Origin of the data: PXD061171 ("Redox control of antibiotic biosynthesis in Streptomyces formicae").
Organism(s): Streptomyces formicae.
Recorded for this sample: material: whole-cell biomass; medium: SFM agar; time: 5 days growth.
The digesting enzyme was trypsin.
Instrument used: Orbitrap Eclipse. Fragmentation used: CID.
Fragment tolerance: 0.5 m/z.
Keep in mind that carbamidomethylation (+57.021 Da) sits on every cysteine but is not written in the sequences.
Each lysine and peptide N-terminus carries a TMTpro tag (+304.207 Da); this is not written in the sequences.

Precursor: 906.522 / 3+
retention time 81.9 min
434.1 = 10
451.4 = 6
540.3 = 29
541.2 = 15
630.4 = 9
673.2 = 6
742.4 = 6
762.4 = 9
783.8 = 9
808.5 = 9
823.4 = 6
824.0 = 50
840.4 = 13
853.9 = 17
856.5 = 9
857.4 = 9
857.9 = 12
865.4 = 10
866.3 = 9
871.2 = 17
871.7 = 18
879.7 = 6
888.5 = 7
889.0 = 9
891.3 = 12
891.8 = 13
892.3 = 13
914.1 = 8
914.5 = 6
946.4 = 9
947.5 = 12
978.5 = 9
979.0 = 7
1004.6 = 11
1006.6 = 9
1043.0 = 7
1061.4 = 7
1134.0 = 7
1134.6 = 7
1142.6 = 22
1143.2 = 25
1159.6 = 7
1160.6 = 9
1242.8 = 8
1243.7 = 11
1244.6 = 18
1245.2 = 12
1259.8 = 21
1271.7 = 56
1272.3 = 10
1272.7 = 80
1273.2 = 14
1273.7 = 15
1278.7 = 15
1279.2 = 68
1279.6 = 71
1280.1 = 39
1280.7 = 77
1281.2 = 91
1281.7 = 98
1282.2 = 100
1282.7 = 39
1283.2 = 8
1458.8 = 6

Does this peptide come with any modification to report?
The answer is no.

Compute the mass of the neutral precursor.
Mass (neutral) 2716.544 Da, computed as (m/z − 1.00728) × 3.

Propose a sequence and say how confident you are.
EAQEELGVQGLPRPTPLFK
How sure: 99%

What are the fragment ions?
434.1 [b1] | 451.4 [y1] | 630.4 [y8 2+] | 673.2 [b10 2+] | 762.4 [b4] | 808.5 [y4] | 856.5 [b13 2+] | 857.9 [y13 2+] | 891.3 [b5] | 914.1 [y14 2+] | 978.5 [y15 2+] | 1004.6 [b6] | 1006.6 [y6] | 1043.0 [y16 2+] | 1061.4 [b7] | 1142.6 [b8-H2O or y18 2+] | 1160.6 [b8] | 1242.8 [y8-NH3] | 1259.8 [y8] | 1458.8 [b11]

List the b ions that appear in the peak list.
b1, b4, b5, b6, b7, b8, b10, b11 and b13.

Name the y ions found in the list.
y1, y4, y6, y8, y13, y14, y15 and y16.